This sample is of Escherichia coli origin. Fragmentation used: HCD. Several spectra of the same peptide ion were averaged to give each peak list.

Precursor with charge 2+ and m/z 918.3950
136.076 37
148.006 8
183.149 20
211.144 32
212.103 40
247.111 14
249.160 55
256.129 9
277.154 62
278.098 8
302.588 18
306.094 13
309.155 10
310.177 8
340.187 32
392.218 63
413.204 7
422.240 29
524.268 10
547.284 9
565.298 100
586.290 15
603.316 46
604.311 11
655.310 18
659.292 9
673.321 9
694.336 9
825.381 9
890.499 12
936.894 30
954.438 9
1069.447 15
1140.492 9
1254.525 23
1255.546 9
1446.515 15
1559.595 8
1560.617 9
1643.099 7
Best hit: YLL(+31.99)C(+57.02)NADEMEPGTYK
Assignment confidence: 0.99
Mods: dioxidation on L3 and carbamidomethylation on C4 | Intensity explained: 47% | Bonds covered: 10 of 14 | Protein's organism: Escherichia coli
Annotation: imm(Y) at 136.08, a2 at 249.16, int. PGT at 256.13, b2 at 277.15, y2 at 310.18, y7++ at 413.20, b3 at 422.24, y5-H2O at 547.28, y5 at 565.30, y6 at 694.34, y7 at 825.38, y8 at 954.44, y9 at 1069.45, y10 at 1140.49, y11 at 1254.53, y11 13C at 1255.55